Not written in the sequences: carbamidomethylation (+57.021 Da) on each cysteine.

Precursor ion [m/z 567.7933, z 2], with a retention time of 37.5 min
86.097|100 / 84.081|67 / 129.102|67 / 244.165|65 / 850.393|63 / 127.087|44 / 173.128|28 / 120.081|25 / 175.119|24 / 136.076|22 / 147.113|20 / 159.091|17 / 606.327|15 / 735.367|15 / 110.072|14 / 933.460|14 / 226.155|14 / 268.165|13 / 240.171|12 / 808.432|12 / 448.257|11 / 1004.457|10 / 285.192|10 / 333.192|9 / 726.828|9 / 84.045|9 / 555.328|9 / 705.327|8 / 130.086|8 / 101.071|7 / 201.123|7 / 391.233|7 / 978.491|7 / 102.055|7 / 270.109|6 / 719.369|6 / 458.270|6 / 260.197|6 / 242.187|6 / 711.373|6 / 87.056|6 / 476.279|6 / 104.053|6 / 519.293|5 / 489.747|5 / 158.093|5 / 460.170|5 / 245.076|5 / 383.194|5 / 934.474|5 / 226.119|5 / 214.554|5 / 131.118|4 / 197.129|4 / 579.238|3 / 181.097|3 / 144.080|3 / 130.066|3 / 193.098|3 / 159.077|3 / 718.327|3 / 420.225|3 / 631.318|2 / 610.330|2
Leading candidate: (+43.01)-LKDESAGFPK
Conf.: medium
Other possibilities: LK(+43.01)DESAGFPK, very low
Localization is not certain.
From protein: TCTP domain-containing protein (DPMN_139283, A0A9D4G983); Residues: 78-87; Species: Dreissena polymorpha; Measured neutral mass: 1133.572 Da
Ion assignments for the first candidate: y1 (147.113), y2 (244.165), y3 (391.233), y4 (448.257), y5 (519.293), y6 (606.327), y7 (735.367), y8 (850.393), y9 (978.491), y9 2+ (489.747), b2 (285.192), y1-NH3 (130.086), y2-H2O (226.155), b2-NH3 (268.165), b3-NH3 (383.194), a1 (129.102), internal SA (159.077), internal DE (245.076), imm. E-H2O (84.045), imm. K-NH3 (84.081), imm. L/I (86.097), imm. E (102.055), imm. F (120.081)

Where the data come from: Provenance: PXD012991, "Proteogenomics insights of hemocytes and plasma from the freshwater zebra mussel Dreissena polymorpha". organism=Dreissena polymorpha. Peptides were generated by digestion with trypsin. Tandem mass spectra were obtained on Q Exactive.